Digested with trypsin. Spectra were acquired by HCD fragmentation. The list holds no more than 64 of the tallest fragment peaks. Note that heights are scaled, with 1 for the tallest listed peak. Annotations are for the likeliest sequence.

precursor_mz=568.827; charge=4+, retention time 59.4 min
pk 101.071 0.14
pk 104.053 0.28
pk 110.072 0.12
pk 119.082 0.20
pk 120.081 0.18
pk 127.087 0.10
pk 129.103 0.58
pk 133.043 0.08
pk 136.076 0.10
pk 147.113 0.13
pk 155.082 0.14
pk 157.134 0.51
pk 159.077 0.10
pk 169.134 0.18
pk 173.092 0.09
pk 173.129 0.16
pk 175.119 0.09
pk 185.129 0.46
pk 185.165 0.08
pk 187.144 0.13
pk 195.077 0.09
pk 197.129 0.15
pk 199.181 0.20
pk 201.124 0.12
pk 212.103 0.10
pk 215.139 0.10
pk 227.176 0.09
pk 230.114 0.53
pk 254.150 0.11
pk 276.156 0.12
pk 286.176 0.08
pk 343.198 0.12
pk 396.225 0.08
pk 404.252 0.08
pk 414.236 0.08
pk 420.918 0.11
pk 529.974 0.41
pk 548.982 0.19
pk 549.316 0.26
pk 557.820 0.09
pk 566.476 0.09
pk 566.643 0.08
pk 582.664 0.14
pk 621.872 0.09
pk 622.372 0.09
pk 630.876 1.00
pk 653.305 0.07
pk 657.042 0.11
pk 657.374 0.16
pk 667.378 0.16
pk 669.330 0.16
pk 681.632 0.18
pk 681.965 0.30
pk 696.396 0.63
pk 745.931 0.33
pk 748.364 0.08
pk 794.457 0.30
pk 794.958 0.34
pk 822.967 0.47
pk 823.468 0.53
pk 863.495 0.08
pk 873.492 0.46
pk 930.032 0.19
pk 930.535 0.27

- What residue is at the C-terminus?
  K, lysine.

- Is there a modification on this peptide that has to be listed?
  None.

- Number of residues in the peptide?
  Peptide length = 20 residues.

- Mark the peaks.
  immonium Q 101.07
immonium M 104.05
GP-CO internal 127.09
y1-H2O 129.10
immonium Y 136.08
y1 147.11
GP internal 155.08
a2 157.13
TG internal 159.08
PV-CO internal 169.13
AT internal 173.09
b2 185.13
LT-CO internal 187.14
PV internal 197.13
TQ-H2O internal 212.10
LT internal 215.14
TQ internal 230.11
GPV internal 254.15
y2 276.16
b3 286.18
TQL internal 343.20
b4-H2O 396.23
y3 404.25
b4 414.24
y10³⁺ 420.92
y13³⁺ 529.97
y14³⁺ 548.98
y14³⁺ M+1 549.32
y15³⁺ 582.66
y10-H2O²⁺ 621.87
y10-H2O²⁺ M+1 622.37
y10²⁺ 630.88
b7-H2O 667.38
y11²⁺ 696.40
y12²⁺ 745.93
y13²⁺ 794.46
y13²⁺ M+1 794.96
y14²⁺ 822.97
y14²⁺ M+1 823.47
b9-H2O 863.50
y15²⁺ 873.49
y16²⁺ 930.03
y16²⁺ M+1 930.54

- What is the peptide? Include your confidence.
  1. LATQLTGPVMPVRNVYKKEK 0.99

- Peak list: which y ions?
  y1, y2, y3, y10, y11, y12, y13, y14, y15 and y16.